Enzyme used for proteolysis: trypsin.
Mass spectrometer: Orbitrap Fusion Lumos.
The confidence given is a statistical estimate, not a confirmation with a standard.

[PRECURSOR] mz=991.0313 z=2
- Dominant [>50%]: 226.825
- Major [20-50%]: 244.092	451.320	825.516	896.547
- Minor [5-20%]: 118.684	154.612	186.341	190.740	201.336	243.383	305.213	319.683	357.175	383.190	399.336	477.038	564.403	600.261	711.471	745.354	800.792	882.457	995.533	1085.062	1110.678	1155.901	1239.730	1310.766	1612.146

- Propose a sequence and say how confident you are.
  * NELNEAAETLANFLK[TMTpro] [99%]

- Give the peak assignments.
  244.092 = b2, 305.213 = whole tag, 357.175 = b3, 451.320 = y1, 564.403 = y2, 600.261 = b5, 711.471 = y3, 825.516 = y4, 896.547 = y5, 1110.678 = y7, 1239.730 = y8, 1310.766 = y9

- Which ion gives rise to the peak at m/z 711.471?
  m/z 711.471, ion y3, the last 3 residues (FLK), charge 1+.

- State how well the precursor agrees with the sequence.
  m/z calculated: 991.0317. Resulting error: -0.4 ppm.

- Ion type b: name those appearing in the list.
  b2, b3 and b5.

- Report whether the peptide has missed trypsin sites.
  None present.